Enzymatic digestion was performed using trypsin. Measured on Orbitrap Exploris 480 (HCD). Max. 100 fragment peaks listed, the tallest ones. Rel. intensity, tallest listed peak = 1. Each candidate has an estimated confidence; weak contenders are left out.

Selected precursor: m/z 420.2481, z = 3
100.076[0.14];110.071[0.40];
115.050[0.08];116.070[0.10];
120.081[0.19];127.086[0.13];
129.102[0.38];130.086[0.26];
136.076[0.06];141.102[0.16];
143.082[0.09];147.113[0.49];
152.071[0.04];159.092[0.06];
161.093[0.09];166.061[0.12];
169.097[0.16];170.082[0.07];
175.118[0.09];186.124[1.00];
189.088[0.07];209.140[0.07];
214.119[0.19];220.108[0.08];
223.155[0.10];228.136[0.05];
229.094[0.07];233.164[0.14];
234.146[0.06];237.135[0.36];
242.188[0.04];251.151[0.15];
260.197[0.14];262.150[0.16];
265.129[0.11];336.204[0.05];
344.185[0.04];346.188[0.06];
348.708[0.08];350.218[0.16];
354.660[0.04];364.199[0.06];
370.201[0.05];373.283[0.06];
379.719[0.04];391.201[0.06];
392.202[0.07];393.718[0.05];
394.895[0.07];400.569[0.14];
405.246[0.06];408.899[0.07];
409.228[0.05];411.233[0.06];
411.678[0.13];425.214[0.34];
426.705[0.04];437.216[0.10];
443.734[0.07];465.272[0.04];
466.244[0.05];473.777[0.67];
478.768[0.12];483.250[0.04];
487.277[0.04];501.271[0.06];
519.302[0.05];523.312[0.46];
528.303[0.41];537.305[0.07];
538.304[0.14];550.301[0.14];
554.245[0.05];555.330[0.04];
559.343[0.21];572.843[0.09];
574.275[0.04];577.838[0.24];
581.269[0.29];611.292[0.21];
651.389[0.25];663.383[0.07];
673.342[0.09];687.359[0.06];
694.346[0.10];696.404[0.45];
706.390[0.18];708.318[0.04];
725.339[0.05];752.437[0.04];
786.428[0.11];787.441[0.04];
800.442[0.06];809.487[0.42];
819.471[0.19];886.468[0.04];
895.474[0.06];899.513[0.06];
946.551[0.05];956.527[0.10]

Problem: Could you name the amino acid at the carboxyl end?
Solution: The residue is lysine (K).

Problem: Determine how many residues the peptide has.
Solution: 11 residues long.

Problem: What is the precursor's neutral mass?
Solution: That works out to 1257.722 Da: (m/z − 1.00728) × 3.

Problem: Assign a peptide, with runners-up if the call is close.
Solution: NVVHLHGELLK (99%)

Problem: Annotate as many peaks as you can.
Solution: y1 (147.113); y2 (260.197); y3 (373.283); y5 (559.343); y6 (696.404); y6 2+ (348.708); y7 (809.487); y7 2+ (405.246); y8 (946.551); y8 2+ (473.777); y9 2+ (523.312); y10 2+ (572.843); b2 (214.119); b8 (886.468); b8 2+ (443.734); y1-H2O (129.102); y1-NH3 (130.086); y2-H2O (242.188); y8-NH3 2+ (465.272); b7-H2O 2+ (370.201); a2 (186.124); VVH internal (336.204); VHL internal (350.218); LHGE internal (437.216); VHLH internal (487.277); imm. H (110.071)

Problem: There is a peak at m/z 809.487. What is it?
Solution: At m/z 809.487 the ion is y7, which denotes the last 7 residues (LHGELLK), charge 1+.

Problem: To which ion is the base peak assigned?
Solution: What appears at m/z 186.124 is a2, namely the first 2 residues (NV), charge 1+, minus CO.

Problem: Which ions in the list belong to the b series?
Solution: b2 and b8.